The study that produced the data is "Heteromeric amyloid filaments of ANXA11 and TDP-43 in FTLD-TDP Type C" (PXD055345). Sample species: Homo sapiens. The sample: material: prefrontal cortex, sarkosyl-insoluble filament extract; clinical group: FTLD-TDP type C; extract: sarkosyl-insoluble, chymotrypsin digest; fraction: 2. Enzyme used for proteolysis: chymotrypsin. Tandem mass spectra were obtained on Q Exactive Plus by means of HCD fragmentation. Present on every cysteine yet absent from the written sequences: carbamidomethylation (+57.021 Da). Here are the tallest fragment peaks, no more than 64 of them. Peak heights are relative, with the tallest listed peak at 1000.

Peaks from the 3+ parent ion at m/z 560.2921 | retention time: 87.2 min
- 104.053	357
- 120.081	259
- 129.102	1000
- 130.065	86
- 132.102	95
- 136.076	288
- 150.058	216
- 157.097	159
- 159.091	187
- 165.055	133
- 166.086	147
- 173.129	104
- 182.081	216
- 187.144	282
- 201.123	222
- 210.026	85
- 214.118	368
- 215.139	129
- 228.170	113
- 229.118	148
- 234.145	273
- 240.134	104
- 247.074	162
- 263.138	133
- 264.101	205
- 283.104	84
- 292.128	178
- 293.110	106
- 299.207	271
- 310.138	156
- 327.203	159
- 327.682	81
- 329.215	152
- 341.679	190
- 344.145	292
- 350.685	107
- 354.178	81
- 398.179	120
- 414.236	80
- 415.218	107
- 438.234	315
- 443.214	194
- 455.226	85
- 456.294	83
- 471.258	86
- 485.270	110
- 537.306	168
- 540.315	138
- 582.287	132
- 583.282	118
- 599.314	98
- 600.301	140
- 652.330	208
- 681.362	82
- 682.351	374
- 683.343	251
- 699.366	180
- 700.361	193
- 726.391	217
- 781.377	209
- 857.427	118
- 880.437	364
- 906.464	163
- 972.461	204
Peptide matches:
  VGGLSANTVVEDVKQY (confidence 0.99)
Molecular formula: C73H119N19O26; Stretches of unproven order: V1-G2
Ion assignments: 129.102 is a2, 136.076 is Imm-Y, 157.097 is b2, 173.129 is internal LS-CO, 182.081 is y1, 201.123 is internal LS, 214.118 is b3, 228.170 is internal VK, 229.118 is internal VE, 292.128 is y2-H2O, 293.110 is y2-NH3, 299.207 is a4, 310.138 is y2, 327.203 is b4, 344.145 is internal VED, 414.236 is b5, 438.234 is y3, 443.214 is internal VVED, 471.258 is internal DVKQ, 485.270 is b6, 537.306 is y4, 582.287 is b7-NH3, 599.314 is b7, 652.330 is y5, 682.351 is b8-H2O, 700.361 is b8, 781.377 is y6, 880.437 is y7